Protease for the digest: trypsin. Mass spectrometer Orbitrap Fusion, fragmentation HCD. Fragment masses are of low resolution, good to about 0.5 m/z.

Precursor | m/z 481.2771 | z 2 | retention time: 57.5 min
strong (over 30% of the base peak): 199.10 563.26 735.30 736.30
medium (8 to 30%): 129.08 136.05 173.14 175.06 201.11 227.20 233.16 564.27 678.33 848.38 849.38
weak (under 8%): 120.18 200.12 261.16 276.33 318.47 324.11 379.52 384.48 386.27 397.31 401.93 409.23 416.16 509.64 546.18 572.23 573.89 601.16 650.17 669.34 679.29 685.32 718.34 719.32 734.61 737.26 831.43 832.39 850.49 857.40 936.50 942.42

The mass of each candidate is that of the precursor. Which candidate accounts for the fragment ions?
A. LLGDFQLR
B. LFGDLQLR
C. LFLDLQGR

Which one? A, LLGDFQLR.

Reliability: high, 99%
Annotated peaks: 175.06 is y1 | 199.10 is a2 | 227.20 is b2 | 416.16 is y3 | 563.26 is y4 | 678.33 is y5 | 679.29 is y5 isotope | 718.34 is y6-NH3 | 735.30 is y6 | 831.43 is y7-NH3 | 848.38 is y7 | 849.38 is y7 isotope